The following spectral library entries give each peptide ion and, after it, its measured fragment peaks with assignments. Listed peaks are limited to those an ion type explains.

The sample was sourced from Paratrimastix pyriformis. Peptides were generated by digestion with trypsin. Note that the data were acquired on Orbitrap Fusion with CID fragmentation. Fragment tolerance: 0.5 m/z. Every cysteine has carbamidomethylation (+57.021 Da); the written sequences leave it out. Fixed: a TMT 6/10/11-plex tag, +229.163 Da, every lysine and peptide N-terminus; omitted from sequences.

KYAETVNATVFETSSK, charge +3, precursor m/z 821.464
376.3   11 y1
463.3   23 y2
526.4   11 b5(2+)
550.4   38 y3
575.8   19 b6(2+)
587.4   2 b1
632.9   31 b7(2+)
651.4   53 y4
652.6   4 y4 isotope
668.4   54 b8(2+)
710.0   64 b9-H2O(2+)
719.0   83 b9(2+)
759.4   100 b10-H2O(2+)
768.5   70 b10(2+)
780.4   37 y5
781.4   6 y5 isotope
841.8   18 b11(2+)
906.7   72 b12(2+)
909.6   8 y6-H2O
927.5   86 y6
928.7   17 y6 isotope
957.2   39 b13(2+)
991.6   21 b14-H2O(2+)
1000.6   15 b14(2+)
1026.6   22 y7
1027.7   6 y7 isotope
1044.2   11 b15(2+)
1109.7   3 y8-H2O
1127.7   15 y8
1128.8   3 y8 isotope
1198.7   4 y9
1199.8   3 y9 isotope
1335.9   5 b8
1536.0   3 b10
ID confidence: 99%

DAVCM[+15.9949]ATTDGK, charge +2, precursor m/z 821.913
345.3   18 b1
433.4   100 y2
515.4   21 b3
675.4   18 b4
813.0   53 precursor-H2O(2+)
1128.6   16 y8
ID confidence: 99%

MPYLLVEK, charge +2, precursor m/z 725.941
333.3   14 a1
361.2   34 b1
376.3   22 y1
377.3   2 y1 isotope
505.4   14 y2
593.3   2 a3
604.3   14 y3
605.4   2 y3 isotope
621.3   8 b3
734.5   10 b4
847.5   13 b5
946.8   10 b6
1075.7   9 b7
1090.8   100 y7
ID confidence: 99%

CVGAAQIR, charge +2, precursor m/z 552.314
158.1   3 y1-NH3
175.2   22 y1
288.2   4 y2
362.2   21 a1
390.3   54 b1
391.1   2 b1 isotope
398.3   5 y3-H2O
416.3   3 y3
461.3   13 a2
470.3   3 y4-NH3
487.3   8 y4
488.3   1 y4 isotope
489.3   29 b2
490.2   1 b2 isotope
543.5   38 precursor-H2O(2+)
546.3   18 b3
558.4   4 y5
615.4   61 y6
617.3   64 b4
618.4   3 b4 isotope
660.4   3 a5
688.3   48 b5
697.4   3 y7-NH3
714.4   60 y7
788.4   7 a6
798.4   4 b6-H2O
816.5   100 b6
901.5   4 a7
912.5   2 b7-NH3
929.6   42 b7
ID confidence: 99%